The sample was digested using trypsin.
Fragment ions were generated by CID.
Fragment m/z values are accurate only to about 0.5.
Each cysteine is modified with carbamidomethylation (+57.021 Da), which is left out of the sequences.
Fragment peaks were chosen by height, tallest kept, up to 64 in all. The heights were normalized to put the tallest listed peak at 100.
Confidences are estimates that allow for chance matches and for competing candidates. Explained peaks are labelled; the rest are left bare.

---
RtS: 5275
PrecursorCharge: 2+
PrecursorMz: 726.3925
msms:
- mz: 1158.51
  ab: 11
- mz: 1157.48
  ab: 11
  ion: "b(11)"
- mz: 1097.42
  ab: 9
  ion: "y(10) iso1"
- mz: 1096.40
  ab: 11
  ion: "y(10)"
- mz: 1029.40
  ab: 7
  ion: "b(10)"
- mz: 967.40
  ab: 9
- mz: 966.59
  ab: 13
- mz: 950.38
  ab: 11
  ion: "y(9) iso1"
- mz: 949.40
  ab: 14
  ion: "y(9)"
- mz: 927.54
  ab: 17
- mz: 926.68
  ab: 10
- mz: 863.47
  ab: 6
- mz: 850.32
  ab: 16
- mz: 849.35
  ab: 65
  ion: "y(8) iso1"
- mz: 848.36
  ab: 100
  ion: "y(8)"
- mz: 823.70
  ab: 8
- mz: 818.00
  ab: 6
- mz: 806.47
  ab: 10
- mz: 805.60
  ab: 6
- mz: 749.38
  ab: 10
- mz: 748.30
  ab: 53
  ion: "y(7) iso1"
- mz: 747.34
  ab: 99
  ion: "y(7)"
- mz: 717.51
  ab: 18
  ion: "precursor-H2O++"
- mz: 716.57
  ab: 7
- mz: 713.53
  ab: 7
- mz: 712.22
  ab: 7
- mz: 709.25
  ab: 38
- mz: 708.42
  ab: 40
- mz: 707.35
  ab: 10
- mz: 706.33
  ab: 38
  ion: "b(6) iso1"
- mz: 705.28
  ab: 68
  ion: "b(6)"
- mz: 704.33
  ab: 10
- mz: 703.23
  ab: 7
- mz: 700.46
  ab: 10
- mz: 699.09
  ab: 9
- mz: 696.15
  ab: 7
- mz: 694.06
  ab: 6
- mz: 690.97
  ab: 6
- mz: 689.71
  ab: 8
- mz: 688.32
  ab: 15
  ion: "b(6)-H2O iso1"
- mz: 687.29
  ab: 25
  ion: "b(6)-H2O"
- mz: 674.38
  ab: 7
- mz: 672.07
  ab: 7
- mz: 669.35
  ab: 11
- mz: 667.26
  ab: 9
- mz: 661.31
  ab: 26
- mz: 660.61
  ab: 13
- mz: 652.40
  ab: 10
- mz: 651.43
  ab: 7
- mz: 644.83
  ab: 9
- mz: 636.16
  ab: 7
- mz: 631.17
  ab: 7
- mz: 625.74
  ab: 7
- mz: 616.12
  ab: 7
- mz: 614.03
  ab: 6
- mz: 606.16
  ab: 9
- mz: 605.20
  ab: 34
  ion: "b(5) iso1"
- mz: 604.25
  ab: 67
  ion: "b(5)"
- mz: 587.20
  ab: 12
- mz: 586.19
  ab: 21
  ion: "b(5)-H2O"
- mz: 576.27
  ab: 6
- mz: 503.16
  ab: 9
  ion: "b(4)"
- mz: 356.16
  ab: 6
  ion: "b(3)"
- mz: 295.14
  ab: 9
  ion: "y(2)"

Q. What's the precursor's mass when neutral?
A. It comes to 1450.770 Da, via (m/z − 1.00728) × 2.

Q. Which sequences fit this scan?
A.
- ELLFTTPGGLQYL, 99%

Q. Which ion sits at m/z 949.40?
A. What appears at m/z 949.40 is y(9), namely the last 9 residues (TTPGGLQYL), charge 1+.

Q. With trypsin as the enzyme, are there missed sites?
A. No missed cleavages.

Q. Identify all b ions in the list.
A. b3, b4, b5, b6, b10 and b11.